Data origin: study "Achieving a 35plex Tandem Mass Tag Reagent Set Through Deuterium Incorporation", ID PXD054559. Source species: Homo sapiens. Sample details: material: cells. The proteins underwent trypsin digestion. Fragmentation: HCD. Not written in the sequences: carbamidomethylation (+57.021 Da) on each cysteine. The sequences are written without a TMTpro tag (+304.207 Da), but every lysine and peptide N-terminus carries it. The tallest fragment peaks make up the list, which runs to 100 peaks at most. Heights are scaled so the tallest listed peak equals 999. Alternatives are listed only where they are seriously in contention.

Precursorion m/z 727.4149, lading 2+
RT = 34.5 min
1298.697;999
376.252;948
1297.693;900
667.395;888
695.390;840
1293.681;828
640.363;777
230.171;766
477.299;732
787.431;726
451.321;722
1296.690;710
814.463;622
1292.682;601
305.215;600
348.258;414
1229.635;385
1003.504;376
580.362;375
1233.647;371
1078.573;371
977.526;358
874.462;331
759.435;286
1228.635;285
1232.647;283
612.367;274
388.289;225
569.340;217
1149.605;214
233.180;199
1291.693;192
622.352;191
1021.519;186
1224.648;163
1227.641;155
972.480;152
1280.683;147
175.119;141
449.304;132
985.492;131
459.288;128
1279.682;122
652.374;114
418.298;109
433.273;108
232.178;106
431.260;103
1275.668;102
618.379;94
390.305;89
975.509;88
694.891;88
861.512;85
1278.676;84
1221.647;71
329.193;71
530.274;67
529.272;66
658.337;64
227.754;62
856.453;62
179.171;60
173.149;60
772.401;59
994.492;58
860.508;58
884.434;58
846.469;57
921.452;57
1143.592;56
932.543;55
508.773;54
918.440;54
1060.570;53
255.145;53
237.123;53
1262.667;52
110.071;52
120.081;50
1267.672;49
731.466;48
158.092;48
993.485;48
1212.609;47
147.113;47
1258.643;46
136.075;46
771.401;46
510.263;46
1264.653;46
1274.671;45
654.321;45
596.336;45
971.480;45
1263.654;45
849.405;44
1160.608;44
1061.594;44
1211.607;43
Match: ATYFSEK (0.99)
Modifications: only the fixed ones
Precursor mass error: +2.9 ppm
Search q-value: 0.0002
Residues the ladder does not order: none
What each peak is: 120.081 imm F | 136.075 imm Y | 305.215 cleaved tag | 348.258 a1 | 376.252 b1 | 449.304 a2 | 451.321 y1 | 459.288 b2-18 | 477.299 b2 | 580.362 y2 | 612.367 a3 | 622.352 b3-18 | 640.363 b3 | 667.395 y3 | 759.435 a4 | 787.431 b4 | 814.463 y4 | 846.469 a5 | 856.453 b5-18 | 874.462 b5 | 975.509 a6 | 977.526 y5 | 985.492 b6-18 | 1003.504 b6 | 1060.570 y6-18 | 1078.573 y6